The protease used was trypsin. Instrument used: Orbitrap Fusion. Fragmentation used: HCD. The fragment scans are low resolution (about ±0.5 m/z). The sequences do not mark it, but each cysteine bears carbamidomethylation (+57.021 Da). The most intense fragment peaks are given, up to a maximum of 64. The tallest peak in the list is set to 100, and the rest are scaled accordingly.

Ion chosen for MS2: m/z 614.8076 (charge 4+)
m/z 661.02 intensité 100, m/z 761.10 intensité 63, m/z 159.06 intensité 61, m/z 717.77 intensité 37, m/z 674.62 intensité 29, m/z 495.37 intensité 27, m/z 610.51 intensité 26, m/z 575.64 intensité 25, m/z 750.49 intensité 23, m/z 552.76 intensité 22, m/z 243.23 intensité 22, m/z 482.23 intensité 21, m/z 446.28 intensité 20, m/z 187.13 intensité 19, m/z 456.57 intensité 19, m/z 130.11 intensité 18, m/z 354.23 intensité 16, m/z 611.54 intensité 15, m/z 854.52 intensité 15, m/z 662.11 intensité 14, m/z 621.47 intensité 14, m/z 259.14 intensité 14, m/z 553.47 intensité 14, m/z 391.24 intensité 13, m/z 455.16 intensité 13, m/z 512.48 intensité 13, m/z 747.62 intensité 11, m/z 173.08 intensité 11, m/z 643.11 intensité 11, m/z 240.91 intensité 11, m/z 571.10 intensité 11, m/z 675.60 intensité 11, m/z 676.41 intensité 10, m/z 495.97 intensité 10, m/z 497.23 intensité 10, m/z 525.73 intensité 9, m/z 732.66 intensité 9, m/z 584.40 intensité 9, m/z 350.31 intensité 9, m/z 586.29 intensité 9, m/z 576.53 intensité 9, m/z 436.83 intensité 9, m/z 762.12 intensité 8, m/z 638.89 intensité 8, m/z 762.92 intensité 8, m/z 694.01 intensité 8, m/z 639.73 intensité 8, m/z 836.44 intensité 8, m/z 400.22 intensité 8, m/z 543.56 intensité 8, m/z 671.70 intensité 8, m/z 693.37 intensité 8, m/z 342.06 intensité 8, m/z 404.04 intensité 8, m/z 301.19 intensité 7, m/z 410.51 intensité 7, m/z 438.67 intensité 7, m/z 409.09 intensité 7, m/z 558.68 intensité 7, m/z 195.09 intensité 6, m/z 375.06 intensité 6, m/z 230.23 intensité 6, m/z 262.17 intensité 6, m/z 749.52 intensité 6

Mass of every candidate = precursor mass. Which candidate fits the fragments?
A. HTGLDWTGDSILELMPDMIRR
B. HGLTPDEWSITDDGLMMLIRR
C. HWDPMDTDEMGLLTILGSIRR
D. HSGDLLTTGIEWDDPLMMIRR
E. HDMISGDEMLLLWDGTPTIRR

Option B: HGLTPDEWSITDDGLMMLIRR.

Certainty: 99%
Interpreted peaks: 159.06 imm W; 195.09 b2; 391.24 b4-18; 409.09 b4; 410.51 y6^2; 495.37 y8^2; 512.48 b9^2; 621.47 b6; 661.02 y11^2; 717.77 y12^2; 750.49 b7; 761.10 y13^2